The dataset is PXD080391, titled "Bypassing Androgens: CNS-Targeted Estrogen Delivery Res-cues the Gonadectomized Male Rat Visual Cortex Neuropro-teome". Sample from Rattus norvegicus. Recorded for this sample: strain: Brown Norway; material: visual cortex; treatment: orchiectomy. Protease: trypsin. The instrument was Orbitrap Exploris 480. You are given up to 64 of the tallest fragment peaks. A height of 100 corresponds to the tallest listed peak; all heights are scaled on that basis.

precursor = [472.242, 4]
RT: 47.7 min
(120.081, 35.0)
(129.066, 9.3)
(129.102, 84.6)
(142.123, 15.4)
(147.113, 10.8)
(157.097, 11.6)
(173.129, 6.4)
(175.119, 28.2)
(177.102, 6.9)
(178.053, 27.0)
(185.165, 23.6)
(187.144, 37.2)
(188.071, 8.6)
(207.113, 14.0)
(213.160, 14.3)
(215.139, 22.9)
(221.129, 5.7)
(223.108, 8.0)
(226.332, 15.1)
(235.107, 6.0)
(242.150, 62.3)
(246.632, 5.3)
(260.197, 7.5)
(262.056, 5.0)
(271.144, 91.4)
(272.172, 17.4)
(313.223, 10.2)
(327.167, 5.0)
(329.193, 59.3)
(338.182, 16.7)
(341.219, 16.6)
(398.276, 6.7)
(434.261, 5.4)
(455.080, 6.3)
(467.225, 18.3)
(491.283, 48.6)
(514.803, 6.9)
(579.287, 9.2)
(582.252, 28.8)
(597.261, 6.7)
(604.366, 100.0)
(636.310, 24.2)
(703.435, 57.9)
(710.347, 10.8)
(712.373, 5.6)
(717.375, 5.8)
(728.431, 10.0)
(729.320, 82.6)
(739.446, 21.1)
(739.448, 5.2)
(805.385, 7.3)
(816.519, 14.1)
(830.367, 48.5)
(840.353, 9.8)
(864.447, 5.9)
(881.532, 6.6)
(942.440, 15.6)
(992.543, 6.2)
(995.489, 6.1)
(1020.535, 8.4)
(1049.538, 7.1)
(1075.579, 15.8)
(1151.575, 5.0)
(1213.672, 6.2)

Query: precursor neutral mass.
The expression (m/z − 1.00728) × 4 evaluates to 1884.939 Da.

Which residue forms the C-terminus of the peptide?
Arginine, R.

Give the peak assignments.
129.102 (a2), 157.097 (b2), 175.119 (y1), 246.632 (y4 2+), 272.172 (y2), 329.193 (y3), 398.276 (b4), 579.287 (y5), 636.310 (y6), 992.543 (a9), 1020.535 (b9), 1151.575 (b10)

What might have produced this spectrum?
#1 GVKIDKTDYMVGSYGPR: 99%
Likely also present: GALVLGSSLK [z=2] - 129.066 (b2), 147.113 (y1), 242.150 (b3), 260.197 (y2), 341.219 (b4), 434.261 (y4), 491.283 (y5), 604.366 (y6), 703.435 (y7), 816.519 (y8)